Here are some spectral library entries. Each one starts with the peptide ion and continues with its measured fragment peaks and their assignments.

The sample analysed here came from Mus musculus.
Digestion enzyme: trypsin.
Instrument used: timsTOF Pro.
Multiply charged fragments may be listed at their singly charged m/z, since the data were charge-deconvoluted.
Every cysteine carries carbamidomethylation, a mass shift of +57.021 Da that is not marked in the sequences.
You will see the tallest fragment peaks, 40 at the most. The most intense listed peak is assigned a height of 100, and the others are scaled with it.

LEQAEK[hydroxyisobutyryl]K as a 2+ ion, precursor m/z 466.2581
215.14 4 a2
240.09 1
243.13 8 b2
336.19 3 y5-H2O++
371.19 4 b3
400.71 2 y6-H2O++
401.20 1 y6-NH3++
442.23 3 b4
457.25 2 prec-H2O++
472.28 2 y3-H2O
490.29 6 y3
543.28 4
561.32 32 y4
571.27 1 b5
575.27 2
671.37 7 y5-H2O
672.35 18 y5-NH3
689.38 80 y5
783.39 2
785.40 2 b6
800.42 4 y6-H2O
801.41 5
818.42 36 y6
829.42 2
896.48 3
914.49 6
931.51 100 prec
1024.44 1
Probability correct: 0.90